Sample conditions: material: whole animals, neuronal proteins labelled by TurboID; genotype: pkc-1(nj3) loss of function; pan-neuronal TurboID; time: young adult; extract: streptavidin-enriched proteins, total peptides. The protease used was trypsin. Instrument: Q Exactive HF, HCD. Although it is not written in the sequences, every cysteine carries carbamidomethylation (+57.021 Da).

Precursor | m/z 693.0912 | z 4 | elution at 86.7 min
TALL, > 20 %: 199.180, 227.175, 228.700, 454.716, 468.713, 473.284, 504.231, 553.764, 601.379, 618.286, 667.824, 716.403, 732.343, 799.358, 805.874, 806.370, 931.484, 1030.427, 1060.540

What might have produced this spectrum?
EGERPTEHAVEVEFVEGSAN(+0.98)KAQVR
Est. probability: 98%

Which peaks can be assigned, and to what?
473.284 -> y4 | 601.379 -> y5 | 716.403 -> y6 | 931.484 -> y9 | 1060.540 -> y10 | 799.358 -> b7 | 468.713 -> b8^2 | 504.231 -> b9^2 | 553.764 -> b10^2 | 618.286 -> b11^2 | 667.824 -> b12^2 | 732.343 -> b13^2 | 805.874 -> b14^2 | 806.370 -> b14^2 M+1